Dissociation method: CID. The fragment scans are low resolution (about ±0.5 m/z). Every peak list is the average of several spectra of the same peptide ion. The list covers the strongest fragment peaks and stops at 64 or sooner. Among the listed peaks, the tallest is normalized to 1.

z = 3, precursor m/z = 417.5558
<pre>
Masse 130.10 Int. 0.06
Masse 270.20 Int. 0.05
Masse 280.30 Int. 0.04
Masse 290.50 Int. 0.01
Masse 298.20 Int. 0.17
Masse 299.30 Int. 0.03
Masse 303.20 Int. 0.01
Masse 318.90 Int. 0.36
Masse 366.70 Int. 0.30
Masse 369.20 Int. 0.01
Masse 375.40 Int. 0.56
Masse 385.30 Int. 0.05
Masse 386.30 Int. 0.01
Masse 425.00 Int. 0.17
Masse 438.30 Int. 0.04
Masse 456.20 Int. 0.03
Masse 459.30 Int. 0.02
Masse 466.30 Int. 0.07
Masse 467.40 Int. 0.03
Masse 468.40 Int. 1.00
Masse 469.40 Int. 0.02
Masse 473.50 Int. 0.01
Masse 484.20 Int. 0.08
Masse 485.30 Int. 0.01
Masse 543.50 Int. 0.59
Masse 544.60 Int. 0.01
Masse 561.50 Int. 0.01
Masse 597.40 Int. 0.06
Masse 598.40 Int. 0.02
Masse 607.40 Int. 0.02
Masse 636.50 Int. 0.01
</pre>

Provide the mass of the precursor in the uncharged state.
Taking the proton mass 1.00728 off the m/z and then multiplying by 3 gives 1249.646 Da.

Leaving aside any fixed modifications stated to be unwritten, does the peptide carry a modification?
No, there is none to report.

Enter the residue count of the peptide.
10 residues long.

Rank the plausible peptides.
EWSVLGFERK
Match probability: 99%

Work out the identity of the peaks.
{"468.40": "y8++", "375.40": "y6++", "318.90": "y5++", "366.70": "y6-NH3++ or y6-H2O++", "425.00": "y7++", "298.20": "b2-H2O", "484.20": "b4-H2O", "597.40": "b5-H2O", "130.10": "y1-NH3", "385.30": "b3-H2O", "598.40": "b5-H2O M+1", "485.30": "b4-H2O M+1", "386.30": "b3-H2O M+1"}

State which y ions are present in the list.
y5, y6, y7 and y8.

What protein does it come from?
Probable acid phosphatase SPBC4.06 (SPBC4.06, Q9USS6), residues 72 to 81.

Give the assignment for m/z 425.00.
The ion observed at m/z 425.00 is y7++. It represents the last 7 residues (VLGFERK), charge 2+.

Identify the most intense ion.
The ion observed at m/z 468.40 is y8++. It represents the last 8 residues (SVLGFERK), charge 2+.